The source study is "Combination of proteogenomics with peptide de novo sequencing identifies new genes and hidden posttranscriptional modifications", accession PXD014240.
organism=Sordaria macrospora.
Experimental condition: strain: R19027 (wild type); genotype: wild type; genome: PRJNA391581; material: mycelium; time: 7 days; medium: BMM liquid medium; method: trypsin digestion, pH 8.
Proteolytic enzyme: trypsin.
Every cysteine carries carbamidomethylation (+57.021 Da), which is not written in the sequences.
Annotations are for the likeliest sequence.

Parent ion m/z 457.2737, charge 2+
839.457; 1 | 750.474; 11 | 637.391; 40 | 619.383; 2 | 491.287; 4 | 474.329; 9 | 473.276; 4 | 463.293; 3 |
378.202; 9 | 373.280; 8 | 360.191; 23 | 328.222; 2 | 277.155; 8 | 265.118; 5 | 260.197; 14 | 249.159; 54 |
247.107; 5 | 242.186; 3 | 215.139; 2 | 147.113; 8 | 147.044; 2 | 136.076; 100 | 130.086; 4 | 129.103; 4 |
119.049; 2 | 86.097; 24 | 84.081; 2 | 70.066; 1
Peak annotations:
| m/z | ion |
|---|---|
| 84.08 | imm(K-17) |
| 86.10 | imm(L/I) |
| 129.10 | y1-18 |
| 130.09 | y1-17 |
| 136.08 | imm(Y) |
| 147.11 | y1 |
| 215.14 | TL internal |
| 242.19 | y2-18 |
| 247.11 | YT-18 internal |
| 249.16 | a2 |
| 260.20 | y2 |
| 265.12 | YT internal |
| 277.16 | b2 |
| 328.22 | TLL internal |
| 360.19 | LYT-18 internal |
| 373.28 | y3 |
| 378.20 | LYT internal |
| 474.33 | y4 |
| 491.29 | LYTL internal |
| 619.38 | y5-18 |
| 637.39 | y5 |
| 750.47 | y6 |
Sequence: YLYTLLK (prob. 0.99)
Mods: none
Formula: C46H72N8O11
Mass error: +0.9 ppm
Bond coverage: 6 of 6
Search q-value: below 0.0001
Protein match: Elongator complex protein 6 (SMACR_05411, A0A8S8ZNH0)
Position in protein: 40-46
Organism: Sordaria macrospora